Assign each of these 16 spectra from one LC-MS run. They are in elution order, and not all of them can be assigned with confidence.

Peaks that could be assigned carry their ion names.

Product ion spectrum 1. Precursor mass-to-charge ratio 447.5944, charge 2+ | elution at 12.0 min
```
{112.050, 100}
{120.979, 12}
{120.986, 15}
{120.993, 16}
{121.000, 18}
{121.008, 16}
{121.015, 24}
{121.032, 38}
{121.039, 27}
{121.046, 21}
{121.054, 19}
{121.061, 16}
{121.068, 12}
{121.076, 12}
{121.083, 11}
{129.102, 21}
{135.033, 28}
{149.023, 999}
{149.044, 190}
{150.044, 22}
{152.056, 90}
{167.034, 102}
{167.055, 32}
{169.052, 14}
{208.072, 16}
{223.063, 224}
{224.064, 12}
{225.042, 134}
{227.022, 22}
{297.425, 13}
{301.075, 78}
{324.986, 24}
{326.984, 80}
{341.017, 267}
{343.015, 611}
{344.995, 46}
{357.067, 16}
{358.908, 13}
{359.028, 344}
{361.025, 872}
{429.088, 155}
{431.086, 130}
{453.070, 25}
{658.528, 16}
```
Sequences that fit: unassigned
Precursor neutral mass: 893.174 Da

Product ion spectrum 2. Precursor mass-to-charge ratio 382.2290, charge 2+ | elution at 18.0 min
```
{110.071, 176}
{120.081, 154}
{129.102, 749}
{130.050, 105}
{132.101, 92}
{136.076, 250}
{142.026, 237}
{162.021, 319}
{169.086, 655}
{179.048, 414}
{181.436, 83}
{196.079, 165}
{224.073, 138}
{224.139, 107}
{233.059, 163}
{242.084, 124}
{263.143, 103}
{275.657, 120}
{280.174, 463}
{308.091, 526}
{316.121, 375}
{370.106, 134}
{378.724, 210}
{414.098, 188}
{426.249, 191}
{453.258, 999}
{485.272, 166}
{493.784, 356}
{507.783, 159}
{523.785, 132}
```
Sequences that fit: not identified
Precursor neutral mass: 762.443 Da

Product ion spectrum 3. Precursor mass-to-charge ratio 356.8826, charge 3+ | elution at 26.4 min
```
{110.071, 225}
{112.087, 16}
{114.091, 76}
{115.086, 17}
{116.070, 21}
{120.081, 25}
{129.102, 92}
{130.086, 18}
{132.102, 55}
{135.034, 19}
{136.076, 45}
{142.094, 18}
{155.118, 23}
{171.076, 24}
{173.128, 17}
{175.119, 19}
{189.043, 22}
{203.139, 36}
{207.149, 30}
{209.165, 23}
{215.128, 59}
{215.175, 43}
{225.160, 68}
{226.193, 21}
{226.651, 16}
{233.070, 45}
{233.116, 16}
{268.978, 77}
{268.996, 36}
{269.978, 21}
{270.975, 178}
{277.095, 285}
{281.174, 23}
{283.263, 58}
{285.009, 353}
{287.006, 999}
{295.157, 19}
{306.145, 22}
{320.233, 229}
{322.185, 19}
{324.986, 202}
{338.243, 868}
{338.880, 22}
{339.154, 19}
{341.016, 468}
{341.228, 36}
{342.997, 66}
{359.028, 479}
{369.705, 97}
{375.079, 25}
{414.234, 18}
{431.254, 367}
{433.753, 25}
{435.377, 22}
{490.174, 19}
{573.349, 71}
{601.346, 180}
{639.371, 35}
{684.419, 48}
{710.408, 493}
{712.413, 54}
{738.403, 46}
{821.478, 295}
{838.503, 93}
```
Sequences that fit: unidentified
Precursor neutral mass: 1067.626 Da

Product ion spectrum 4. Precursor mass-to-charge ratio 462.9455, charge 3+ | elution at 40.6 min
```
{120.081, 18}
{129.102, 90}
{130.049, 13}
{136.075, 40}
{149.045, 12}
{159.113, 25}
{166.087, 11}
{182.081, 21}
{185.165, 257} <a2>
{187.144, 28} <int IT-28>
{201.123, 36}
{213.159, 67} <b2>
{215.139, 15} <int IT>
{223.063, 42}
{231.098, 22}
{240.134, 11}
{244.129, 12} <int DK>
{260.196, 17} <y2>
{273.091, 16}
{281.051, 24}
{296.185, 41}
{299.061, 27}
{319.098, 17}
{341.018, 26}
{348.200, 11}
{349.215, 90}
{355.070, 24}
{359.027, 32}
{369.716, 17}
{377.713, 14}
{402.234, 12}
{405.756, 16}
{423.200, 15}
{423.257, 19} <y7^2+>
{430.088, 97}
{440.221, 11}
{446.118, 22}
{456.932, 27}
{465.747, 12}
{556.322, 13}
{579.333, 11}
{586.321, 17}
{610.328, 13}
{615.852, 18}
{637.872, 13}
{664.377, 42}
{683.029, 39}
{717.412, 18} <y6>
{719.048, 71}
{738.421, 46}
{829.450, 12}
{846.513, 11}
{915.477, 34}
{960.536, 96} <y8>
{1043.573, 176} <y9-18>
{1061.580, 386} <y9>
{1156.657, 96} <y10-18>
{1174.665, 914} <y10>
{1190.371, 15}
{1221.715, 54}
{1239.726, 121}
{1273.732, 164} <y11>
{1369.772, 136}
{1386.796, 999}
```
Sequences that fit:
1. LVITDKEKAEKL | 0.95
Modifications: none | Elemental formula: C62H111N15O20 | Intensity explained: 47% | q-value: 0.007 | Precursor neutral mass: 1385.815 Da | Residues whose order the peaks leave open: E7-E10, K11-L12

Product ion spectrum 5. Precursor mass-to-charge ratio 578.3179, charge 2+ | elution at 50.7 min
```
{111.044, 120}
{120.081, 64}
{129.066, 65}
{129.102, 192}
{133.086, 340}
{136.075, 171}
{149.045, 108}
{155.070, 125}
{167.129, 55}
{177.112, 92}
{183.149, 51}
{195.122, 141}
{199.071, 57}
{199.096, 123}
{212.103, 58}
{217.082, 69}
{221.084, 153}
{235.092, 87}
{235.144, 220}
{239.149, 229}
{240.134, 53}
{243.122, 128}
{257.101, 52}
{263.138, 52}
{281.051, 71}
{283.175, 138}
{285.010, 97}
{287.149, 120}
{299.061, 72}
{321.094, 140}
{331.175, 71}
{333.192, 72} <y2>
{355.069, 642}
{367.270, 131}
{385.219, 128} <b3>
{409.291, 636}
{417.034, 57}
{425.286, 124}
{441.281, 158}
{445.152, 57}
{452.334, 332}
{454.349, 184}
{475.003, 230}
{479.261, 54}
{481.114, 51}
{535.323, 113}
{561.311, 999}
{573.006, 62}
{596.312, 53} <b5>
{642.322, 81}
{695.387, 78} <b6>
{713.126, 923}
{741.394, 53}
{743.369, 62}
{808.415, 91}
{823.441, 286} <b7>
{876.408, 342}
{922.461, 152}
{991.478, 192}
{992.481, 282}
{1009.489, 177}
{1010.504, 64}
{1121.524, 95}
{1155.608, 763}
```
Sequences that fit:
1. RLDPNVQKW | 0.40
Precursor neutral mass: 1154.621 Da

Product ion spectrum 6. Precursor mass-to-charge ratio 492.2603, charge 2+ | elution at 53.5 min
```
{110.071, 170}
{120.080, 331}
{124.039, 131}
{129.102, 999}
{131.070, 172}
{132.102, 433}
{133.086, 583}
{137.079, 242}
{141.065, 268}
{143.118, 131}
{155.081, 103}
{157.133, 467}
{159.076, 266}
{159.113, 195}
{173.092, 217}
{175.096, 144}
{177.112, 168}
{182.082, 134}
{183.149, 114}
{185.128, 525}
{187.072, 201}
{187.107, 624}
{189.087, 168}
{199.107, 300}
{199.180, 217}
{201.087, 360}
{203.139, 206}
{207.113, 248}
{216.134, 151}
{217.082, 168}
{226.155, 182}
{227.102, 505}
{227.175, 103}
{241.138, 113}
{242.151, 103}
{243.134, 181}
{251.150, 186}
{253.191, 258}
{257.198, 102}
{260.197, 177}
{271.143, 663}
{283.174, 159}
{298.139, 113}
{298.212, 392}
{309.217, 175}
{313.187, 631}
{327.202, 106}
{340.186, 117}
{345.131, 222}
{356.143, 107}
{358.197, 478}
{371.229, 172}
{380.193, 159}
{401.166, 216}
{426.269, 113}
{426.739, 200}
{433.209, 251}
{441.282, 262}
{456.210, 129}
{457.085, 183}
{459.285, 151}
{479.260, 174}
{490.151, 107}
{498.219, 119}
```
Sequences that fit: no confident match
Precursor neutral mass: 982.506 Da

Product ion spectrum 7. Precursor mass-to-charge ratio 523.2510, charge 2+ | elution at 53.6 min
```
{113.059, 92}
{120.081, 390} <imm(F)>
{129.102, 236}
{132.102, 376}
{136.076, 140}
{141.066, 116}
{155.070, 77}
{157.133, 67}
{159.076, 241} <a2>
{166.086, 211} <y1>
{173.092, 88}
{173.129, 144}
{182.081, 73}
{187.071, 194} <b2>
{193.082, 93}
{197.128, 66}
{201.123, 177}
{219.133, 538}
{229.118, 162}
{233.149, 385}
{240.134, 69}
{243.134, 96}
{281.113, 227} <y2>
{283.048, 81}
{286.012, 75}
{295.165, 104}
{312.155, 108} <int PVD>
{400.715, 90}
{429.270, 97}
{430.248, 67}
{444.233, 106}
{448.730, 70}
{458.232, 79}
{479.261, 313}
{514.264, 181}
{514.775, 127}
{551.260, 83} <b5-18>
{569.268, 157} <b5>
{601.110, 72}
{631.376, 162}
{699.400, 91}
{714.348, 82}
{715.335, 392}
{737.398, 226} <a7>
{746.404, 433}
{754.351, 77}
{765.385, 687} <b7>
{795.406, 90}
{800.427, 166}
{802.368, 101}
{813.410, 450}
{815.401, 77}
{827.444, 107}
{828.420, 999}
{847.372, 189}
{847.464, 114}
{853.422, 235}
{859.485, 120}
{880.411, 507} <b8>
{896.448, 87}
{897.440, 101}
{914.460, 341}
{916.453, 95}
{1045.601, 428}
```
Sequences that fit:
1. GERPEPVDF | 0.70
Precursor neutral mass: 1044.487 Da
Apparently also in the isolation window: GEIDGNKVTL (2+, m/z 523.28): y1 132.10, y2 233.15, y6 631.38, y7 746.40, b8 813.41, y8 859.49, b9 914.46

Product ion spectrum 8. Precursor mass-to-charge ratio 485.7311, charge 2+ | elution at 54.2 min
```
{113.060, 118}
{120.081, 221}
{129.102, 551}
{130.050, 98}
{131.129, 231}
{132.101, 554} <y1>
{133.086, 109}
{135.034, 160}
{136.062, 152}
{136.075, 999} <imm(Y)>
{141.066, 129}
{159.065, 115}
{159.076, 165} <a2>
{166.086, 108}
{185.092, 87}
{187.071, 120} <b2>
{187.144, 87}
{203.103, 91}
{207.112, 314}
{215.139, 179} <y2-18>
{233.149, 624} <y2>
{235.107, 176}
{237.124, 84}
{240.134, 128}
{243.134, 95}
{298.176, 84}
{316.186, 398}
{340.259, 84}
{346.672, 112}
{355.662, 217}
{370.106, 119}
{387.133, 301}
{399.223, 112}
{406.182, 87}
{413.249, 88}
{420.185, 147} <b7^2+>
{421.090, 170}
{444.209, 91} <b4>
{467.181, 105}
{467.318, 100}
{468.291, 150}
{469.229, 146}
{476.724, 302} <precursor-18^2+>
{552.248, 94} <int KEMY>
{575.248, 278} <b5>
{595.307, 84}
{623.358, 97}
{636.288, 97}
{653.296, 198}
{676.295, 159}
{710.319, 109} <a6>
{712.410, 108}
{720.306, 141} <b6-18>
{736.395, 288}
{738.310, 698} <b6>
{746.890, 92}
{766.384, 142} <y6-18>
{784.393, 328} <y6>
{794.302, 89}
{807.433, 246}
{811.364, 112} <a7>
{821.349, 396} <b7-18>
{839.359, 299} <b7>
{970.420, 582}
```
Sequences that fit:
1. GEKEMYTL | 0.85
Modifications: none | Elemental formula: C42H67N9O15S | Intensity explained: 44% | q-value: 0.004 | Precursor neutral mass: 969.448 Da | Residues whose order the peaks leave open: G1-E2, K3-E4

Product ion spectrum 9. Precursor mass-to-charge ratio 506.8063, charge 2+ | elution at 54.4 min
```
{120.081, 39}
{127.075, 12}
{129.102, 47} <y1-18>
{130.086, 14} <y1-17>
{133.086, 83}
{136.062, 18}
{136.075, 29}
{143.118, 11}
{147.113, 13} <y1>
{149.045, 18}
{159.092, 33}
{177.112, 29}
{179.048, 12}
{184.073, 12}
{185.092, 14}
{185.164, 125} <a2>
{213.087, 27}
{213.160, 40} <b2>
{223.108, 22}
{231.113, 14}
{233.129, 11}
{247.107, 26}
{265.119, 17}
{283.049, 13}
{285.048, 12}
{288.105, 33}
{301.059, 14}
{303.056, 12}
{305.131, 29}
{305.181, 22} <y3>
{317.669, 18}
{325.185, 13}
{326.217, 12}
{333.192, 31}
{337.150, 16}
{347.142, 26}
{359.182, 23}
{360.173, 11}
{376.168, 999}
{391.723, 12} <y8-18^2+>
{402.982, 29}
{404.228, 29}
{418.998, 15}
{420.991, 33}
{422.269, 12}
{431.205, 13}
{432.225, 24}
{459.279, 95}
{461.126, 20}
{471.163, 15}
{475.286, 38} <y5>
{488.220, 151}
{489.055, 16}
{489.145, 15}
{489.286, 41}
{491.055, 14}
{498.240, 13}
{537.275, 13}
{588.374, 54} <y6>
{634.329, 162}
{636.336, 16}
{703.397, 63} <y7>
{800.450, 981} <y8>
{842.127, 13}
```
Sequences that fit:
1. IVPDIAVGTK | 0.98
Modifications: none | Elemental formula: C46H81N11O14 | Intensity explained: 37% | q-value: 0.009 | Precursor neutral mass: 1011.598 Da | Residues whose order the peaks leave open: I1-V2, A6-V7, G8-T9

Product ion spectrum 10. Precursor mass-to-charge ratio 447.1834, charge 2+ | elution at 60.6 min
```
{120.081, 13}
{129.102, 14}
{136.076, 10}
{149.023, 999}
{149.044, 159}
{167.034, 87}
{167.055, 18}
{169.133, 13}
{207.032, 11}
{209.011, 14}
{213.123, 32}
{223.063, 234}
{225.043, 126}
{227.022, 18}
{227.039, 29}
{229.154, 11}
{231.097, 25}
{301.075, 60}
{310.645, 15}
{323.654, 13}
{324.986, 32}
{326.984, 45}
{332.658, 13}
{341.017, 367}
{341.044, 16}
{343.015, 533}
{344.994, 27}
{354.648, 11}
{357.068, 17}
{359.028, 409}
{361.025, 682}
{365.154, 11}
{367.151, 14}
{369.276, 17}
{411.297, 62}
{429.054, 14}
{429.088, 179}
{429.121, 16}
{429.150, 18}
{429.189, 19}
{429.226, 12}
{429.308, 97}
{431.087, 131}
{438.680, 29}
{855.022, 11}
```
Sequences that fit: unidentified
Precursor neutral mass: 892.352 Da

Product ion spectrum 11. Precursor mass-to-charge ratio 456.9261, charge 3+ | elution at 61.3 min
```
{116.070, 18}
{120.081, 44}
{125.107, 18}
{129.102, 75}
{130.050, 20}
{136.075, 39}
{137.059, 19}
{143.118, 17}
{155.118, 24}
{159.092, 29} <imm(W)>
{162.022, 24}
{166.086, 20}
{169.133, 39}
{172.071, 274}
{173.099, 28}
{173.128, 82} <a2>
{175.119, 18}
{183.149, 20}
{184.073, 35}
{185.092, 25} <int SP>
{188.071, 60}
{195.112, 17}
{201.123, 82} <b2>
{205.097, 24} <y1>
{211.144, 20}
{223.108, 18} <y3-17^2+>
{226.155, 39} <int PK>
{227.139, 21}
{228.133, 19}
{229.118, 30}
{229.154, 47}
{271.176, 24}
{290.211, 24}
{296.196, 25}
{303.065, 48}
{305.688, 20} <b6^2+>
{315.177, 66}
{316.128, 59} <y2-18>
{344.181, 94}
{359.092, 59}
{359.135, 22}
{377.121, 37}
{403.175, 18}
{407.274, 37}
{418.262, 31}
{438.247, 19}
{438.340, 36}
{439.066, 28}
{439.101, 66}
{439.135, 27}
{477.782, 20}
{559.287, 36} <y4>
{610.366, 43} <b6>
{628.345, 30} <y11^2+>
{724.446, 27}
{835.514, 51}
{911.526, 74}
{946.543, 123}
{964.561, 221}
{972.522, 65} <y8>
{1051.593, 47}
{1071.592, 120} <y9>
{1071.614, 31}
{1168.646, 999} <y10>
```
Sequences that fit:
1. LSPVGRVTPKEW | 0.98
Modifications: none | Elemental formula: C63H101N17O17 | Intensity explained: 43% | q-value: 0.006 | Precursor neutral mass: 1367.756 Da | Residues whose order the peaks leave open: G5-R6, V7-T8, P9-E11

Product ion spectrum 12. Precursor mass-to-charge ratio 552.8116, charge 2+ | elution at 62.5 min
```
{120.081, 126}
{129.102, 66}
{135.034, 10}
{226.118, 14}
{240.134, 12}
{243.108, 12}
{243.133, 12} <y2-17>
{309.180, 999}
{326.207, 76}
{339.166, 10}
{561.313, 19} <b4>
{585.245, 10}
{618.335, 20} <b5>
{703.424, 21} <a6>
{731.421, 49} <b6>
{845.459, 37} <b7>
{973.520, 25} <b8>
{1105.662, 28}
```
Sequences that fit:
1. RLYQGINQL | 0.85
Modifications: none | Elemental formula: C49H81N15O14 | Intensity explained: 12% | Precursor neutral mass: 1103.609 Da | Residues whose order the peaks leave open: R1-Q4

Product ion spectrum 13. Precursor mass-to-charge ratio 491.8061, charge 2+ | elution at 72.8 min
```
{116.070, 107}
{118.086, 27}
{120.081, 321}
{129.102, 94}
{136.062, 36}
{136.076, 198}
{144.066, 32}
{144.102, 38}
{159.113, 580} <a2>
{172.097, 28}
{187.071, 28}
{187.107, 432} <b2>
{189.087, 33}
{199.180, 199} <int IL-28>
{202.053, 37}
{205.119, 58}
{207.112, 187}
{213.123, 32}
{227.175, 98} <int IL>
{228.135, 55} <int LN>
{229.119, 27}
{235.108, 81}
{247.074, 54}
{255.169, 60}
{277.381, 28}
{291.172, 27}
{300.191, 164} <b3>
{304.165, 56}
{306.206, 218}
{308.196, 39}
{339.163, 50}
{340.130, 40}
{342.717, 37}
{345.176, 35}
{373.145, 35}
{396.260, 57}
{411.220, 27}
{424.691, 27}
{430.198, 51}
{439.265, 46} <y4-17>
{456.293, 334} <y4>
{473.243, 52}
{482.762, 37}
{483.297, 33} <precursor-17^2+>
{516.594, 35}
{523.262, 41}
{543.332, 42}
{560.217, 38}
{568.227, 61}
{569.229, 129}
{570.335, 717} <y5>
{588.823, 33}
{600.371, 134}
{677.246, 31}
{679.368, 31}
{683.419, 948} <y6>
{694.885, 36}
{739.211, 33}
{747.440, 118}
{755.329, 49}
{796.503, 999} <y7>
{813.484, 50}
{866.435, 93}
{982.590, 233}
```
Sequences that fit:
1. SVILNPRAL | 0.95
Modifications: none | Elemental formula: C44H79N13O12 | Intensity explained: 57% | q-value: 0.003 | Precursor neutral mass: 981.598 Da | Residues whose order the peaks leave open: S1-V2, P6-L9

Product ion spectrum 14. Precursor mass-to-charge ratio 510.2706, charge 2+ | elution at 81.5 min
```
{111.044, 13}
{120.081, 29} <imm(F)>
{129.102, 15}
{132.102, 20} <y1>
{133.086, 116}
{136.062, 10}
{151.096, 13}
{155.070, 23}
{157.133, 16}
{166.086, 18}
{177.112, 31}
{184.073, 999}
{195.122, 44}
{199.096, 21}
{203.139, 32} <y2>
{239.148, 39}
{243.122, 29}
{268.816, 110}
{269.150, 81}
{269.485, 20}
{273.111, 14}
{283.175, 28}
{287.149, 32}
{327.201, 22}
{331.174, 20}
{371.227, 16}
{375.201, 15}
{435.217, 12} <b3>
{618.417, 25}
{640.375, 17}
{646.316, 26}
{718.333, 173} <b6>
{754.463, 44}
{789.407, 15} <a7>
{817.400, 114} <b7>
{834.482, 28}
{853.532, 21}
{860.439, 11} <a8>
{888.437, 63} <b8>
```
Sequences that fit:
1. RMFPGEVAL | 0.80
Precursor neutral mass: 1018.527 Da

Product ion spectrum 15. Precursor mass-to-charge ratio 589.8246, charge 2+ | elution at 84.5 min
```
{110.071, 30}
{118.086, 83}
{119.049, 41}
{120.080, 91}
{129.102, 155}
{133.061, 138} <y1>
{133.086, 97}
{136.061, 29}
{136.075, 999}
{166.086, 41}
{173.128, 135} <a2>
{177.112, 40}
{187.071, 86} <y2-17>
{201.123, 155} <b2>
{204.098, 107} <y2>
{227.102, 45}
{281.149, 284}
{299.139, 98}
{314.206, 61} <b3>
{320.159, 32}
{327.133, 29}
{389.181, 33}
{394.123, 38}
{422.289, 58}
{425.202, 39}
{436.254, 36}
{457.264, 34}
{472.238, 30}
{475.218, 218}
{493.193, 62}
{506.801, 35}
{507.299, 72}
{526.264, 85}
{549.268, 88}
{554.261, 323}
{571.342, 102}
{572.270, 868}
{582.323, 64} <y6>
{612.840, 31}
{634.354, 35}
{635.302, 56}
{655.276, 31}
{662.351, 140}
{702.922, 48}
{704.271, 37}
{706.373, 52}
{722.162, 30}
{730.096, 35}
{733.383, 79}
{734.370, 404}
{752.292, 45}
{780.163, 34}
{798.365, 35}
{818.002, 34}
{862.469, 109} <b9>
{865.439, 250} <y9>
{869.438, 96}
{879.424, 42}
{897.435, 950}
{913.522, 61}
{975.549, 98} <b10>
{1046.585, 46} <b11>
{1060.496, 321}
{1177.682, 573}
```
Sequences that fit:
1. SLLPEGPPAIAN | 0.90
Modifications: none | Elemental formula: C53H87N13O17 | Intensity explained: 14% | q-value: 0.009 | Precursor neutral mass: 1177.635 Da | Residues whose order the peaks leave open: S1-L2, P4-G6, P7-A9
Apparently also in the isolation window: KLDDYVYYV (2+, m/z 589.29): y1 118.09, y2 281.15, b4 472.24, b5 635.30, b6 734.37, b7 897.44, b8 1060.50

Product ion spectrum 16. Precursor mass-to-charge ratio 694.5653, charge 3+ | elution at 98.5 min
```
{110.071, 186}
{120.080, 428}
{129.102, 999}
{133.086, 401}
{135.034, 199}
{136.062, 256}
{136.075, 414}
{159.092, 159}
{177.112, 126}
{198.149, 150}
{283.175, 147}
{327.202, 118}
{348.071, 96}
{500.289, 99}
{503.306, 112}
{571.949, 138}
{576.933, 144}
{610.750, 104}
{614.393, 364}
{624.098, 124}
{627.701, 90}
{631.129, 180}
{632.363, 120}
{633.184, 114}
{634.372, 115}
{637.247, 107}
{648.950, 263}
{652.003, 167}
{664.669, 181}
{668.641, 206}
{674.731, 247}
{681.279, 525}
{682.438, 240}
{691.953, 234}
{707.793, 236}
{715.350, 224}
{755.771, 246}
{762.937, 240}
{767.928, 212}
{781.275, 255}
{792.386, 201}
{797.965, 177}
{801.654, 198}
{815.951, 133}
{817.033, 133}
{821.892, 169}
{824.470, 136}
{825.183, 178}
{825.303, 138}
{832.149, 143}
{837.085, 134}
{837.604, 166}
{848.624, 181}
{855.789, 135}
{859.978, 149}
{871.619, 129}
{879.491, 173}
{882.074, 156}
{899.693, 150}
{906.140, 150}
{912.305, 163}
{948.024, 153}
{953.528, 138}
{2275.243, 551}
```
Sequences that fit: no confident match
Precursor neutral mass: 2080.674 Da

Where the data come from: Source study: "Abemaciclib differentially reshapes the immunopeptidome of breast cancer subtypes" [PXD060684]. Sample organism: Homo sapiens. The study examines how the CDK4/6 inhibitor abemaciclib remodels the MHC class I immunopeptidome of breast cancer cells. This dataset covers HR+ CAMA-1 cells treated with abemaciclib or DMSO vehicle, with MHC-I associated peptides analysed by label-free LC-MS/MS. MHC-I associated peptides dried, solubilized in 5% ACN/4% formic acid, separated on 25 cm Aurora C18 column with 106-min gradient on Vanquish Neo UHPLC; Orbitrap Ascend, DDA with HCD 27%. Sample conditions: strain: CAMA-1; material: cell line; health: breast adenocarcinoma (HR+); treatment: abemaciclib. Take into account that no protease digestion was applied to these peptides. The instrument used was LTQ FT.